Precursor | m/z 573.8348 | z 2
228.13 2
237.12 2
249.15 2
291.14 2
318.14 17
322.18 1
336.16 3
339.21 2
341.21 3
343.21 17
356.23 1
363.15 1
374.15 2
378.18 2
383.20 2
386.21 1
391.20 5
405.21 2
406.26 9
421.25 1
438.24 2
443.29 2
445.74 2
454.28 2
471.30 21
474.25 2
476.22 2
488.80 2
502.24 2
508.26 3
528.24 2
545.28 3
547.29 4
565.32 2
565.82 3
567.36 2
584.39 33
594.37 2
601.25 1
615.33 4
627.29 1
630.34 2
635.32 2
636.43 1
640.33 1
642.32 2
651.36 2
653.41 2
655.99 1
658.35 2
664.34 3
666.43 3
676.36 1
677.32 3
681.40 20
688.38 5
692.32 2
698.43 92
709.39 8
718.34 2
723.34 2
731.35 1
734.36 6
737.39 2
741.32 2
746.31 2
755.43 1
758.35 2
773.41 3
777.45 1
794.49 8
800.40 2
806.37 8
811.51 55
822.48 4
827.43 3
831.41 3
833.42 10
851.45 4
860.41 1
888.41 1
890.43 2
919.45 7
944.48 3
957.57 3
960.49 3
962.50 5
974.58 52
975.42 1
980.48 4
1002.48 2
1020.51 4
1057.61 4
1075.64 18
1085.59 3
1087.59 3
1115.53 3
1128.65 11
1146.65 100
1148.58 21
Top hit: ATYINLKPAR (99%)
Mods: none | Precursor mass error: -0.6 ppm | Share of listed intensity explained: 67% | Backbone bonds with an ion: 7 of 9 | Protein match: CUE domain-containing protein 2 (Cuedc2, Q9CXX9) | Position in protein: 270-279 | Residues whose order the peaks leave open: P8-R10
Annotated peaks: p at 1146.65, y6 at 698.43, y7 at 811.51, y8 at 974.58, y5 at 584.39, y4 at 471.30, y6-NH3 at 681.40, y9 at 1075.64, y3 at 343.21, b3-H2O at 318.14, y7++ at 406.26, y7-NH3 at 794.49, int(YIN) at 391.20, y9-H2O at 1057.61, y6-NH3++ at 341.21, b3 at 336.16, b5-H2O at 545.28, y4-NH3 at 454.28, int(IN) at 228.13, b6-H2O at 658.35, p-NH3++ at 565.32, y5-NH3 at 567.36, b6 at 676.36

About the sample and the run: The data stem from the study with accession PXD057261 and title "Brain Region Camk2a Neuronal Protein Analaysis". The sample was prepared from Mus musculus. Experimental condition: extract: BONCAT-labelled protein enrichment (DBCO beads). Proteolytic enzyme: trypsin. The instrument was timsTOF Pro.